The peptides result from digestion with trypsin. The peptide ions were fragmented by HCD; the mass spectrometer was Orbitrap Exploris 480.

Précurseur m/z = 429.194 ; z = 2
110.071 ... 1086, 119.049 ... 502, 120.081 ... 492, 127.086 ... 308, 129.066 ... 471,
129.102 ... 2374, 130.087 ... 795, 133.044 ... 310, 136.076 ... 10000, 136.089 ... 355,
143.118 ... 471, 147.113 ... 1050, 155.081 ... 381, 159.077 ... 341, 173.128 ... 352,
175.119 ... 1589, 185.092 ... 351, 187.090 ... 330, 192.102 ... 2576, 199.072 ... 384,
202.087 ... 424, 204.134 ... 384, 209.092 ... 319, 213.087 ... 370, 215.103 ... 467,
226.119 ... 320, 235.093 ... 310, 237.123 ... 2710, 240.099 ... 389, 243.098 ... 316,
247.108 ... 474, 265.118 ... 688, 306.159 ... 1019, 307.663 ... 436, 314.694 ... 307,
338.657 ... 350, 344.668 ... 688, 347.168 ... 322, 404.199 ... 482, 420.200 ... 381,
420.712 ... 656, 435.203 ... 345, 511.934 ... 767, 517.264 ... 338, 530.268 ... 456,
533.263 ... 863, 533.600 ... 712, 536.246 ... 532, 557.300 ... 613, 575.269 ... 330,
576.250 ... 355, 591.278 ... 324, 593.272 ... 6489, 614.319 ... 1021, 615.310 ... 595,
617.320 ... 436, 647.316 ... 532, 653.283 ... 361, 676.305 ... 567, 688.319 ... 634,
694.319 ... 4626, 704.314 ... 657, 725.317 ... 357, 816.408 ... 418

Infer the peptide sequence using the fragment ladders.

Charge 2+ and m/z 429.194 put the neutral mass of the precursor at 856.373 Da.

y-ion series, C-terminus onward, starting at 19.018 (water plus a proton):
y1 175.119: +156.101 = R
y2 306.159: +131.040 = M
y3 435.203: +129.044 = E
y4 536.246: +101.043 = T
y5 593.272: +57.026 = G
y6 694.319: +101.047 = T
Gap between the last y ion and the whole peptide (MH+): 163.06 = Y

The matching sequence is YTGTEMR, which has a calculated mass of 856.375 Da.

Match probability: 99%
Peak labels: 175.119 (y1); 306.159 (y2); 435.203 (y3); 536.246 (y4); 593.272 (y5); 694.319 (y6); 265.118 (b2); 576.250 (y5-17); 676.305 (y6-18); 338.657 (y6-18^2); 247.108 (b2-18); 237.123 (a2); 159.077 (int. TG); 136.076 (immonium Y)